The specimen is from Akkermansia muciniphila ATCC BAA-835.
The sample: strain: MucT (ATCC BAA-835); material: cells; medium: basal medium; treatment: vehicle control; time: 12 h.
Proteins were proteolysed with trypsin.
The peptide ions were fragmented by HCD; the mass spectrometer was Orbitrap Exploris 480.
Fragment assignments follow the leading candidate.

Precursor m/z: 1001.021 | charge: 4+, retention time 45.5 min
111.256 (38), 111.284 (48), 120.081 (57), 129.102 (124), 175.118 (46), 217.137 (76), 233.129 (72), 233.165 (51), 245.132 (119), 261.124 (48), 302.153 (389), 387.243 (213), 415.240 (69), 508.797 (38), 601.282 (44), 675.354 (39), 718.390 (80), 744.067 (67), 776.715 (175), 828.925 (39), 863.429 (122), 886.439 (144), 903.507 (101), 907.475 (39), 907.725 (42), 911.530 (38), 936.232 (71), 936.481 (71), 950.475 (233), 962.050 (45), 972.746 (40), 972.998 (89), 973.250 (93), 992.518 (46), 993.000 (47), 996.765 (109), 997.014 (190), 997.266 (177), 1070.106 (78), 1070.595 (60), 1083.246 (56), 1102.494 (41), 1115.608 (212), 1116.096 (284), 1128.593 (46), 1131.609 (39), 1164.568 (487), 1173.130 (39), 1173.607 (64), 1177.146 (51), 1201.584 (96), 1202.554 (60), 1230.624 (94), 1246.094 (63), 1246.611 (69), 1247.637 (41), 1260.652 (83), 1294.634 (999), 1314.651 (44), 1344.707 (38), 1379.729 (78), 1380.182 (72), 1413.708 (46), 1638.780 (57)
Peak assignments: 175.12 y(1), 718.39 y(6), 903.51 y(8), 508.80 y(9)²⁺, 1131.61 y(10), 1260.65 y(11), 1115.61 y(19)²⁺, 744.07 y(19)³⁺, 1173.13 y(20)²⁺, 1230.62 y(21)²⁺, 1128.59 y(29)³⁺, 1247.64 y(32)³⁺, 972.75 y(33)⁴⁺, 1102.49 b(9), 1201.58 b(10), 601.28 b(10)²⁺, 1314.65 b(11), 1413.71 b(12), 828.93 b(14)²⁺, 886.44 b(15)²⁺, 415.24 y(7)-NH3²⁺, 233.17 a(2), 996.77 p-NH3⁴⁺, 302.15 int. MAV, 120.08 imm F, 973.00 y(33)⁴⁺ M+1, 973.25 y(33)⁴⁺ M+2, 997.01 p-NH3⁴⁺ M+1, 997.27 p-NH3⁴⁺ M+2
Best hit: IFDNQHEFAVLVKDDPELQKQFVEDLGKMAVIER
ID confidence: strong, 90%
Modifications: none | Elemental formula: C180H282N46O55S | Monoisotopic mass: 4000.0404 Da | Explained intensity: 38% | From protein: Tetratricopeptide repeat protein (Amuc_0965, B2UQR2) | Protein's organism: Akkermansia muciniphila | Observed mass: 4000.055 Da | Residues whose order the peaks leave open: D3-Q5, H6-A9, P16-V23, G27-K28, M29-E33